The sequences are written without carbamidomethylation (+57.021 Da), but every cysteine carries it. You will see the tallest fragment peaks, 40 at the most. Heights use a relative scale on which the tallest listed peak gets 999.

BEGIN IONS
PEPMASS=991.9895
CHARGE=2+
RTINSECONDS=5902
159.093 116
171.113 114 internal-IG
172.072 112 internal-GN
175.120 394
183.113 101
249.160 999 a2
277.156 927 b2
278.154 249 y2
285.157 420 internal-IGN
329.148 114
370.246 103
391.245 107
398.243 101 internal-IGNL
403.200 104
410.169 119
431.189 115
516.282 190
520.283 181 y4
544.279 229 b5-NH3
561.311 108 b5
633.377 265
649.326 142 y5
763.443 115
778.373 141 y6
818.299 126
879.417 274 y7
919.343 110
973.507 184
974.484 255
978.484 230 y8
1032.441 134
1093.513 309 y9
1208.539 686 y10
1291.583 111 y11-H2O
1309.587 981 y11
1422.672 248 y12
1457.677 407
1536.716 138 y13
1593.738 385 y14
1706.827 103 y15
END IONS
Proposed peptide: LYIGNLTN(+0.98)DVTEEEIMK [very high, 99%]
Modified residues: deamidation on N8 | Chemical formula: C86H139N19O32S | Monoisotopic mass: 1981.9554 Da | Bond coverage: 13 of 16 | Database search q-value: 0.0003

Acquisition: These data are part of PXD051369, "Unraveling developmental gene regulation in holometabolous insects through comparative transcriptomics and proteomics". Sample: Bombyx mori. Sample conditions: material: whole animal; time: pupa, day 3 post-pupation; stage: pupa. enzyme=trypsin. Instrument used: Orbitrap Exploris 480. Fragmentation used: HCD.